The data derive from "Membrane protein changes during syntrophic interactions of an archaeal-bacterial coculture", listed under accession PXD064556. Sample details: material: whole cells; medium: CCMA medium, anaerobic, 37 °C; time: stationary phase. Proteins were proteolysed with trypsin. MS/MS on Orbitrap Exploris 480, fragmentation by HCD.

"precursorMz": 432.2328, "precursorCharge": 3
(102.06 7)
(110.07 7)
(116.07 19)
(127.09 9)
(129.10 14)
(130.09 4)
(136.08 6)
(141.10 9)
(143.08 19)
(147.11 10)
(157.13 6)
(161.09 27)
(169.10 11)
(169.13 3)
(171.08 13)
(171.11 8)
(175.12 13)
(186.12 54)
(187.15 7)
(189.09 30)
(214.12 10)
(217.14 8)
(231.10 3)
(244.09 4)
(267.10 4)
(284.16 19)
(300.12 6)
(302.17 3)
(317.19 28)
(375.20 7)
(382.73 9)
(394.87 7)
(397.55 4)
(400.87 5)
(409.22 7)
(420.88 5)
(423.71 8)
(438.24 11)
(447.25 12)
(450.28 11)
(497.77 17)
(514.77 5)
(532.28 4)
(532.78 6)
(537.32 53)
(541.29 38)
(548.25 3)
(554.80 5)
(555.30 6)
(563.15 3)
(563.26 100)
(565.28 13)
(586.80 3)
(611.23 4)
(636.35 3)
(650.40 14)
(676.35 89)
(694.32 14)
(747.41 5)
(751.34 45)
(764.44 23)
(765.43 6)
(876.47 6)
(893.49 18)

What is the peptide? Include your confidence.
1) NVSTENISFRK, 0.99

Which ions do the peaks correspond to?
102.06 [immonium E] | 129.10 [y1-H2O] | 130.09 [y1-NH3] | 147.11 [y1] | 186.12 [a2] | 214.12 [b2] | 317.19 [y5-NH3++] | 382.73 [y6++] | 438.24 [y7-H2O++] | 447.25 [y7++] | 450.28 [y3] | 497.77 [y8++] | 532.28 [y9-H2O++] | 532.78 [y9-NH3++] | 537.32 [y4] | 541.29 [y9++] | 650.40 [y5] | 764.44 [y6] | 876.47 [y7-NH3] | 893.49 [y7]

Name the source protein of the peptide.
Uracil phosphoribosyltransferase (upp, Q6LZE9, Methanococcus maripaludis), residues 28 to 38.

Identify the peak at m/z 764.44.
That peak, m/z 764.44, is y6: the last 6 residues (NISFRK), charge 1+.

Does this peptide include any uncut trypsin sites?
It contains 1, located after R10.

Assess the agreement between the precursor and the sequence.
m/z (calc) = 432.2298; error = +6.8 ppm.